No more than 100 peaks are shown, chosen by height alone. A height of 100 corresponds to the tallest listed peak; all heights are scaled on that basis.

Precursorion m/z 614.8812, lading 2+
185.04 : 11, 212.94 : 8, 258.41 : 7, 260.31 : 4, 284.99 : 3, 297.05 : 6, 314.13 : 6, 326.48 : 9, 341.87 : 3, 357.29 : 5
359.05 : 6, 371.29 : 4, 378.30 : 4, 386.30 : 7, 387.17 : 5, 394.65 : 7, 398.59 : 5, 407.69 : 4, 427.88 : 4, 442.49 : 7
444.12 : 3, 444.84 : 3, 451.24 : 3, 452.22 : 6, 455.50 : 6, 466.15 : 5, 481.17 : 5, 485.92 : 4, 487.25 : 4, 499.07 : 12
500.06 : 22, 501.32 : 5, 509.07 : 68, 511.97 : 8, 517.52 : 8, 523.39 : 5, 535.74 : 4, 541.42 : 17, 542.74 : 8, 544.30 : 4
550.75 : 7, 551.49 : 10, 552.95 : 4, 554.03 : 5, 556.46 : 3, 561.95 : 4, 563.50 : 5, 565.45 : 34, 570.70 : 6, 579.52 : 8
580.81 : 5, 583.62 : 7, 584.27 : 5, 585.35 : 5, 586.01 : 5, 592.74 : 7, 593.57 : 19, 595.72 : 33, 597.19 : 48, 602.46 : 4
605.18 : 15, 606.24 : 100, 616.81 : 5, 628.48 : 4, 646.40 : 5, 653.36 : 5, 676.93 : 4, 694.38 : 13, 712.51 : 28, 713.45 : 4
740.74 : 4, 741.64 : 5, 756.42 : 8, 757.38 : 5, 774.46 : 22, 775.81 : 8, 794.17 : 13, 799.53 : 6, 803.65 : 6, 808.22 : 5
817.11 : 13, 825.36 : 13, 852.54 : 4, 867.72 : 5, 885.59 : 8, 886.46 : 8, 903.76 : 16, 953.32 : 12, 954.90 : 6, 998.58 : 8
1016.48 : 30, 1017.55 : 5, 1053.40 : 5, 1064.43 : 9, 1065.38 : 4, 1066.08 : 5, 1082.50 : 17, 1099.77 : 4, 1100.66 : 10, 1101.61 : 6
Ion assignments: a2 (185.04), b2 (212.94), y8++ (509.07), y4 (517.52), y9++ (565.45), parent-H2O++ (606.24), y5 (646.40), b6-H2O (694.38), b6 (712.51), b6 iso1 (713.45), y6-H2O (756.42), y6 (774.46), b7 (825.36), y7-NH3 (886.46), b8 (953.32), y8-H2O (998.58), y8 (1016.48), y8 iso1 (1017.55), b9-H2O (1064.43), b9-H2O iso1 (1065.38), b9 (1082.50)
Ranked matches:
#1 VILEKEIKEK (0.99)
Mods: none; Precursor error: +3.3 ppm; Bonds covered: 8 of 9; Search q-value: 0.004; Residues the ladder does not order: L3-E4

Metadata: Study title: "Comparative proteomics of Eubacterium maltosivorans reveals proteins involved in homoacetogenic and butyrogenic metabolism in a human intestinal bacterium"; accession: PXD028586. The sample originates from Eubacterium maltosivorans. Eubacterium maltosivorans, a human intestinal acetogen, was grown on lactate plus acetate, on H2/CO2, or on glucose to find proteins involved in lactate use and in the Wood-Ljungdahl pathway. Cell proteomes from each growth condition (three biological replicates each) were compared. Conditions of this sample: material: cells; time: late exponential phase. Digestion enzyme: trypsin. Instrument used: LTQ Orbitrap. Fragmentation used: CID. Fragment masses are of low resolution, good to about 0.5 m/z.